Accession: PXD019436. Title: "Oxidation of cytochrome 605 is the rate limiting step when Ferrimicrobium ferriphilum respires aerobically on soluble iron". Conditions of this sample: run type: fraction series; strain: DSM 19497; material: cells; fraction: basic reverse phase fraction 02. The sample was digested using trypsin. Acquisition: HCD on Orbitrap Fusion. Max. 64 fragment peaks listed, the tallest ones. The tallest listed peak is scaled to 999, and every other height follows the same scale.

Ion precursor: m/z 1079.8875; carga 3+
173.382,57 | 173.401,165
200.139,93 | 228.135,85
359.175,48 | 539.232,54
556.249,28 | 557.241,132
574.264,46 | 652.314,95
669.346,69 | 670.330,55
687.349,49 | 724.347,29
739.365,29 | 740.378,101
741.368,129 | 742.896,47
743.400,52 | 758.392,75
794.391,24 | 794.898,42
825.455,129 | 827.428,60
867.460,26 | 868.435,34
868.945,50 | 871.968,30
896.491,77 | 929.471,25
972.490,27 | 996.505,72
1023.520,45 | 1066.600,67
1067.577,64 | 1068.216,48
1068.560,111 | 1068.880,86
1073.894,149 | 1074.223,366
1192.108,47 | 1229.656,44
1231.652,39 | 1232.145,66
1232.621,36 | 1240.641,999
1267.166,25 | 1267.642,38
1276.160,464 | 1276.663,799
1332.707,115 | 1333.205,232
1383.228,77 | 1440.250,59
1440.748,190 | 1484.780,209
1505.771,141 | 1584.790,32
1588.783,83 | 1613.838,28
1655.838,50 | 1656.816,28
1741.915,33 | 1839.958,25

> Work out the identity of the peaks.
y7+ (825.455); y8+ +A (896.491); y10+ +GI (1066.600); y11+ +Y (1229.656); y14+ +PGT (1484.780); y14++ (742.896); y15+ +E (1613.838); y16+ +K (1741.915); y18++ +SD (972.490); y22++ (1192.108); y23++ +P (1240.641); y24++ +A (1276.160); y25++ +I (1332.707); y26++ +T (1383.228); y27++ +N (1440.250); y28++ +M (1505.771); b2+ +QV (228.135); b3+ +M (359.175); b5+ +NT (574.264); b6+ +I (687.349); b7+ +A (758.392); y23-H2O++ (1231.652); y23-NH3++ (1232.145); y24-H2O++ (1267.166); y24-NH3++ (1267.642); b5-H2O+ (556.249); b5-NH3+ (557.241); b6-H2O+ (669.346); b6-NH3+ (670.330); b7-H2O+ (740.378); b7-NH3+ (741.368); b12-H2O+ (1276.663); b16-H2O++ (868.435); b16-NH3++ (868.945); b19-NH3++ (996.505); a2+ (200.139); precursor-H2O+++ (1073.894); precursor-NH3+++ (1074.223); y14++ M+1 (743.400); y25++ M+1 (1333.205); y27++ M+1 (1440.748)

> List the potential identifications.
QVMNTIAPPQLTSDKEPGTYGIAPSLYFAK
P(correct): 99%

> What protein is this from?
Bacterial membrane protein YfhO (FEAC_09650, A0A0D8FVE5), residues 540 to 569.

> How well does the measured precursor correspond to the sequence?
The error is -0.6 ppm, given a calculated m/z of 1079.8882.

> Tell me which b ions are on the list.
b2, b3, b5, b6 and b7.